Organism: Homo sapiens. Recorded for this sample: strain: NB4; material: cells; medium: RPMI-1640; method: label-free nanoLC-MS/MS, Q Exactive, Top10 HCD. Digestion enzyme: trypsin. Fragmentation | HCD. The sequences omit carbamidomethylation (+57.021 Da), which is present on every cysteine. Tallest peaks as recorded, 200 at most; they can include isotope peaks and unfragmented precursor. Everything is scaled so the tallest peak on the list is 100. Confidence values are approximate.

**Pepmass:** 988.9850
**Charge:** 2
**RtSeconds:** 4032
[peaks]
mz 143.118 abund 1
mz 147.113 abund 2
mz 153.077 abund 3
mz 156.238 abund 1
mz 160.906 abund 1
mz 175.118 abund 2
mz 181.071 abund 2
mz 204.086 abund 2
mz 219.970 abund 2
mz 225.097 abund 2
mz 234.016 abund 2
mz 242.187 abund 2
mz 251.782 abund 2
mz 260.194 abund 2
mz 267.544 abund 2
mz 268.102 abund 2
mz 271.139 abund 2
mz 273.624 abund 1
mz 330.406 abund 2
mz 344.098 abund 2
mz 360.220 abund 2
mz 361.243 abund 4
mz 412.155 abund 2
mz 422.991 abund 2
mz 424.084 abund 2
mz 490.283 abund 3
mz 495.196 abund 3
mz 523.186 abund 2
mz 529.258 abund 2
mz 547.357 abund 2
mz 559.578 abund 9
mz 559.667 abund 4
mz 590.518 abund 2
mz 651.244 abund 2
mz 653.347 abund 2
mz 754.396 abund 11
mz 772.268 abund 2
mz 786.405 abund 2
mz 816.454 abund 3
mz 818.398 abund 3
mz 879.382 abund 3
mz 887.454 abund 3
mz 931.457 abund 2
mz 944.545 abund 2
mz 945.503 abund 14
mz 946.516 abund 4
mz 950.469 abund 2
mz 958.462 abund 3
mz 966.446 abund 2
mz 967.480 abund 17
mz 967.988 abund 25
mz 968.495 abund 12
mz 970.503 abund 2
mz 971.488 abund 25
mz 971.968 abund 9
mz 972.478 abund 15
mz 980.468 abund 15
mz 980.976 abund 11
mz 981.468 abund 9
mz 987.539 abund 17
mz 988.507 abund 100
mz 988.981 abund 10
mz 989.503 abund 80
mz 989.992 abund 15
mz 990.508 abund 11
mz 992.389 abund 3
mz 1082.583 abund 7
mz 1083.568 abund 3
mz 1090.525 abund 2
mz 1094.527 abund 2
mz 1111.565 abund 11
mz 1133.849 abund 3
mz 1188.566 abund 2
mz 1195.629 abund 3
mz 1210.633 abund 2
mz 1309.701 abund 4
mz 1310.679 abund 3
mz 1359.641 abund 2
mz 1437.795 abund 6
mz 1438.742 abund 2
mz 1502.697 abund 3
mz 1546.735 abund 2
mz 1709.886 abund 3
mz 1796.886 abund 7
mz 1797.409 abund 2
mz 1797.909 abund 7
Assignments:
- y1, 147.113
- y2, 260.194
- y3, 361.243
- y4, 490.283
- y5, 653.347
- y6, 754.396
- y9, 1082.583
- y10, 1195.629
- y11, 1309.701
- y15, 1709.886
- y16, 1796.886
- b1, 181.071
- b2, 268.102
- b4, 412.155
- y2-H2O, 242.187
- b5-NH3, 523.186
- b6-NH3, 651.244
- a1, 153.077
- parent-NH3++, 980.468
- parent++, 988.981
- parent-NH3++ isotope, 980.976
Call: [Carbamyl]-HSSGQQNLNTITYETLK
Confidence: high
Modified residues: carbamylation on the N-terminus | Molecular formula: C83H133N25O31 | Mass error: -2.3 ppm | Explained intensity: 17% | Taxon: Homo sapiens